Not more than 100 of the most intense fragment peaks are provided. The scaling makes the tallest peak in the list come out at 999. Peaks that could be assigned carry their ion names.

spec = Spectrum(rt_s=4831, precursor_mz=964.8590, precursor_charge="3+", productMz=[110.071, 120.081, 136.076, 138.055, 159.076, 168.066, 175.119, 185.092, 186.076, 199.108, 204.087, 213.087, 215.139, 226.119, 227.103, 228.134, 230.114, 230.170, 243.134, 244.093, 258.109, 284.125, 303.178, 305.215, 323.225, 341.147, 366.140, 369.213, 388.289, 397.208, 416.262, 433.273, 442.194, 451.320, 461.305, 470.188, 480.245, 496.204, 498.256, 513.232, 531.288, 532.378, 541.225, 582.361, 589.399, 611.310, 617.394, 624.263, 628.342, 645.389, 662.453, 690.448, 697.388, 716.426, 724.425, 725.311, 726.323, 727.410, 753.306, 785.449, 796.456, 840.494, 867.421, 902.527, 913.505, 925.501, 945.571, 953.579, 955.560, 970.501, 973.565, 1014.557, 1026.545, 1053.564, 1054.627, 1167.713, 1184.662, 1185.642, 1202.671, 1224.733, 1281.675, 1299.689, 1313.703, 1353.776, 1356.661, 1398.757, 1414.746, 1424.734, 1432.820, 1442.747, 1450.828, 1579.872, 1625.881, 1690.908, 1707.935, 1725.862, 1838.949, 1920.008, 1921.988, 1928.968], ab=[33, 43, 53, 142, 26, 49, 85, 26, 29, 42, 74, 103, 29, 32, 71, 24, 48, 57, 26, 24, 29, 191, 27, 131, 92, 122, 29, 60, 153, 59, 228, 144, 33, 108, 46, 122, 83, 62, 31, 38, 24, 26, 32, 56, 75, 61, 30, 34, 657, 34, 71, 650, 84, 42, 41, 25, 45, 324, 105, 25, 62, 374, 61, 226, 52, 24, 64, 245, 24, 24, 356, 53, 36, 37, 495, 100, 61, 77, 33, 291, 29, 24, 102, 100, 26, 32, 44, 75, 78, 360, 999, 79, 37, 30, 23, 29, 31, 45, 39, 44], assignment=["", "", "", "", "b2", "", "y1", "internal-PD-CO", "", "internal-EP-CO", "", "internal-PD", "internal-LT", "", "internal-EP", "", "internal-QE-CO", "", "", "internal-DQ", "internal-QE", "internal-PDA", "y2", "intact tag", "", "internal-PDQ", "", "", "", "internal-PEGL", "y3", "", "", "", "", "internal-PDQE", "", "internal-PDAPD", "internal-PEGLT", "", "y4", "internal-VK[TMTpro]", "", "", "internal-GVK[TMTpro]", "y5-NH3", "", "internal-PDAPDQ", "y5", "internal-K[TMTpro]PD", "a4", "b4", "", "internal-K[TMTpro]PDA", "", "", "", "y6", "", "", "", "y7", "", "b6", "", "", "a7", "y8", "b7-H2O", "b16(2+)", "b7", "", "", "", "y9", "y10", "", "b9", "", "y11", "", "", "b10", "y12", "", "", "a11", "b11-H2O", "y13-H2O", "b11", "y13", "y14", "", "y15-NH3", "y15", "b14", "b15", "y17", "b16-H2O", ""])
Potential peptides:
* TGVK[TMTpro]PDAPDQEPEGLTLLVPDIQR, 99%
Elemental formula: C121[13C]7H211N31[15N]2O42
Error: -0.5 ppm
Explained intensity: 76%
Cleavages seen: 19 of 23
Species: Rattus norvegicus
Order not shown by the fragments: T1-G2, V3-K4, P5-D6, P8-D9

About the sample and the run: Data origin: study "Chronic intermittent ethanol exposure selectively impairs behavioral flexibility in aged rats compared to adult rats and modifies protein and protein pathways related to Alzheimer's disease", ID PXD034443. Biological source: Rattus norvegicus. The sample: material: hippocampus; time: young adult (8 weeks old at start); tmt mix: ethanol gavage and water gavage rats; fraction: 15. The protease here was trypsin. The experiment used Q Exactive HF as its mass spectrometer.